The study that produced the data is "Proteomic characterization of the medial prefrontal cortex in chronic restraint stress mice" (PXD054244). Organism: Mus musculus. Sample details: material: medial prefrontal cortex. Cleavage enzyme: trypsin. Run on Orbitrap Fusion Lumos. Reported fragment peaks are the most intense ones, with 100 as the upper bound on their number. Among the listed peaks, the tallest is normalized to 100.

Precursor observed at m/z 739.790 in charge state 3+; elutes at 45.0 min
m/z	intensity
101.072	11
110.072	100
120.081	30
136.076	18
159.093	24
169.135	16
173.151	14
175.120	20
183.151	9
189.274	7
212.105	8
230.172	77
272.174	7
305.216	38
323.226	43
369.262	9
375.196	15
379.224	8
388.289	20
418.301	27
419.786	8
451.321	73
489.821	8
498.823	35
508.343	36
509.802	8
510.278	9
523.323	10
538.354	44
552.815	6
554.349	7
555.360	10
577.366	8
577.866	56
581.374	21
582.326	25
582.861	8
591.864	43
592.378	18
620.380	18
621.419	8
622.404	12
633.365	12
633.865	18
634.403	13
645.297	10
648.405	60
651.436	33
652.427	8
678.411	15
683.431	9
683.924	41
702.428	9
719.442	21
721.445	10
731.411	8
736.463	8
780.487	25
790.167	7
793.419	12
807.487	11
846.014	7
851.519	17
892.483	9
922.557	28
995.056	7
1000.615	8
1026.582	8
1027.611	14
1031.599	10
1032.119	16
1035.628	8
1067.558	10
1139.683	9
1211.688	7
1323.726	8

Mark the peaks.
y1 451.32
y2 538.35
y3 651.44
y4 780.49
y5 851.52
y6 922.56
b1^2 369.26
b2^2 419.79
b4^2 498.82
b5^2 591.86
b6^2 648.41
b7^2 683.92
b8^2 719.44
b4-H2O^2 489.82
b5-H2O^2 582.86
imm. W 159.09
whole tag 305.22

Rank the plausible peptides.
(+304.21)-K(+304.21)TASWLAAELSK(+304.21) - almost certain

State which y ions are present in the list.
y1, y2, y3, y4, y5 and y6.